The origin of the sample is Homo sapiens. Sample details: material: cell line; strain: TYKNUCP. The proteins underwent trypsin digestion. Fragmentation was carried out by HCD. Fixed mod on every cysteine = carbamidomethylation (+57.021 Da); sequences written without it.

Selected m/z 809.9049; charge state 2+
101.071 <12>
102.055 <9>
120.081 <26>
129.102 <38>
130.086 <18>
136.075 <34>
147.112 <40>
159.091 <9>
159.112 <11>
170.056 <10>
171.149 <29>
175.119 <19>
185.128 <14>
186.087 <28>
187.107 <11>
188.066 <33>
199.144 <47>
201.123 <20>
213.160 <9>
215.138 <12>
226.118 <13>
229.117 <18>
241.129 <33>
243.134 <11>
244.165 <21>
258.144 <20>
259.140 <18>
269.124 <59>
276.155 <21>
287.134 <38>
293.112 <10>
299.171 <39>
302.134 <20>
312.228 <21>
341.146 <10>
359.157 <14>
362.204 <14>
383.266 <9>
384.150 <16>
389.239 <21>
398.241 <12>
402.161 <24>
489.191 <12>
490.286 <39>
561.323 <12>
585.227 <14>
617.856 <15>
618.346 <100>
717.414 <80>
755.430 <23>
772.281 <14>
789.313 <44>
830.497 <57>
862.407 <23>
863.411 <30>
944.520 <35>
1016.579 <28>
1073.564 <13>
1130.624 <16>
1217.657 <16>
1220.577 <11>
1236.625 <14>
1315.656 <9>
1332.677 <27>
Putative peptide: [+43.0058]-GSVDSNWIVGATLEK (99%)
PTMs: carbamylation on the N-terminus | Formula: C70H111N19O25 | Monoisotopic mass: 1617.7999 Da | Precursor mass error: -2.8 ppm | Bonds covered: 13 of 14 | Taxon: Homo sapiens
Explained peaks: 147.112 (y1) | 276.155 (y2) | 389.239 (y3) | 490.286 (y4) | 561.323 (y5) | 618.346 (y6) | 717.414 (y7) | 830.497 (y8) | 1016.579 (y9) | 1130.624 (y10) | 1217.657 (y11) | 1332.677 (y12) | 188.066 (b2) | 287.134 (b3) | 402.161 (b4) | 489.191 (b5) | 789.313 (b7) | 129.102 (y1-18) | 130.086 (y1-17) | 258.144 (y2-18) | 1315.656 (y12-17) | 170.056 (b2-18) | 269.124 (b3-18) | 384.150 (b4-18) | 585.227 (b6-18) | 772.281 (b7-17) | 259.140 (a3) | 159.112 (int SV-28) | 187.107 (int SV) | 213.160 (int IV) | 215.138 (int TL) | 243.134 (int LE) | 302.134 (int SVD) | 102.055 (imm(E)) | 159.091 (imm(W))